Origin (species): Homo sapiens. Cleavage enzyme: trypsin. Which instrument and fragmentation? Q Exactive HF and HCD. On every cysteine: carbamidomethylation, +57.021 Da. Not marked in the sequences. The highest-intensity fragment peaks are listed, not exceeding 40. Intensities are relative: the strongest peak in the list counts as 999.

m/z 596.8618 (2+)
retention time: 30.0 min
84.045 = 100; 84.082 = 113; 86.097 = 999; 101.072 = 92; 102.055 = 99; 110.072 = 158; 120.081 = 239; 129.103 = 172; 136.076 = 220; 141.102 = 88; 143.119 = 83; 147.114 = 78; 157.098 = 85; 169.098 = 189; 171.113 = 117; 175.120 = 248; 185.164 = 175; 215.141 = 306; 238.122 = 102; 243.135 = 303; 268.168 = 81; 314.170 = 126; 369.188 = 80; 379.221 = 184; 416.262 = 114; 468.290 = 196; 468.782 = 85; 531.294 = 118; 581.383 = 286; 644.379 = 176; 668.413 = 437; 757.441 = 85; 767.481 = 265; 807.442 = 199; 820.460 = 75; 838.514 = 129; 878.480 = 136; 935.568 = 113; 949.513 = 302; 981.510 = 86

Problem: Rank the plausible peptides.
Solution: {"LGSPAVSPLPVR": "99%"}

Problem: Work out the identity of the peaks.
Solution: 175.120 = y1; 581.383 = y5; 668.413 = y6; 767.481 = y7; 838.514 = y8; 935.568 = y9; 468.290 = y9++; 171.113 = b2; 143.119 = a2; 268.168 = int PAV; 86.097 = immonium L/I
Probably co-isolated: LEAAYLDLQR/2 at m/z 596.33, with 243.135 = b2; 314.170 = b3; 416.262 = y3; 531.294 = y4; 644.379 = y5; 807.442 = y6; 878.480 = y7; 949.513 = y8